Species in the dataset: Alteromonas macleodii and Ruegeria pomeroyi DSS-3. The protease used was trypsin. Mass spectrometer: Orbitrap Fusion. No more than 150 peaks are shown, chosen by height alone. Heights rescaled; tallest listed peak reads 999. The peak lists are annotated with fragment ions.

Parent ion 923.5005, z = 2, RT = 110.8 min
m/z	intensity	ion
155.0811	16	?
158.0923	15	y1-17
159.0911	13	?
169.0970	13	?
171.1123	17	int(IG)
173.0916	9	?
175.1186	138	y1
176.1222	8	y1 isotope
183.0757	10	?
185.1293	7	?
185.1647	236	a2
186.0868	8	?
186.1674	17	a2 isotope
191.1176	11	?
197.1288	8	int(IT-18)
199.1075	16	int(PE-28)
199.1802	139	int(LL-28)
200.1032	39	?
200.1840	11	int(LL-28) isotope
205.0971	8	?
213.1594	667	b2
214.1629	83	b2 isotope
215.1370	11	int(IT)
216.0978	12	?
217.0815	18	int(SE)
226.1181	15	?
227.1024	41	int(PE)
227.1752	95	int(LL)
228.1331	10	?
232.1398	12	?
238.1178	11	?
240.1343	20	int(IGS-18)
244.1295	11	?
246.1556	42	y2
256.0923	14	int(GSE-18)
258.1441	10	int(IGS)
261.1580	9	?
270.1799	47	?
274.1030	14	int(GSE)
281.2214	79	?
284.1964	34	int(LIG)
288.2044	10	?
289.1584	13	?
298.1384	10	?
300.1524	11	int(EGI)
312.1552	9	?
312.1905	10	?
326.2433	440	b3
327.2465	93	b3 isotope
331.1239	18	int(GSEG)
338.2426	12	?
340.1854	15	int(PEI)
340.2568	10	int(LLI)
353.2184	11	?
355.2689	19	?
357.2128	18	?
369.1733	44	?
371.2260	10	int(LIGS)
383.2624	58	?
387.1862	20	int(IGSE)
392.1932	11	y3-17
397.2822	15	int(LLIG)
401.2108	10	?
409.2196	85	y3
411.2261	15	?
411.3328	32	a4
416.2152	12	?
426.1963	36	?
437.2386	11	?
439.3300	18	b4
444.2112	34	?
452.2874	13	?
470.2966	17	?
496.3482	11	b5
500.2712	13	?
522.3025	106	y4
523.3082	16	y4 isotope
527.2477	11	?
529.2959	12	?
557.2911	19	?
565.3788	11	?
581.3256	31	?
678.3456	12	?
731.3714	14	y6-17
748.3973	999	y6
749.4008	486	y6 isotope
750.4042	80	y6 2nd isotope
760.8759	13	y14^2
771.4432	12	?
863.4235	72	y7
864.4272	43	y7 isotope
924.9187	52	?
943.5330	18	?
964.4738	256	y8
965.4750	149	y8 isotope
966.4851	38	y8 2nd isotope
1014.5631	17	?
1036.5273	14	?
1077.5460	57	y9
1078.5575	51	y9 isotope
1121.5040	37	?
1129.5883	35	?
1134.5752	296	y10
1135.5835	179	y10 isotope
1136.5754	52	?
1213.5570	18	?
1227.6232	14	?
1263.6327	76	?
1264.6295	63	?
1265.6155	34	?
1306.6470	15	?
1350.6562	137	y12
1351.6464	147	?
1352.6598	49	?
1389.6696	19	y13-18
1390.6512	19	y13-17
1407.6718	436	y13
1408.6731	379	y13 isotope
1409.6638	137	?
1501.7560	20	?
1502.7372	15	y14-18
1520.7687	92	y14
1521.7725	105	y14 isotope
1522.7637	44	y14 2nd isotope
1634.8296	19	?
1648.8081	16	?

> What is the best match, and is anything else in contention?
#1 VLLIGSEGITDPEIYAR - confident

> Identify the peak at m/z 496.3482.
What appears at m/z 496.3482 is b5, namely the first 5 residues (VLLIG), charge 1+.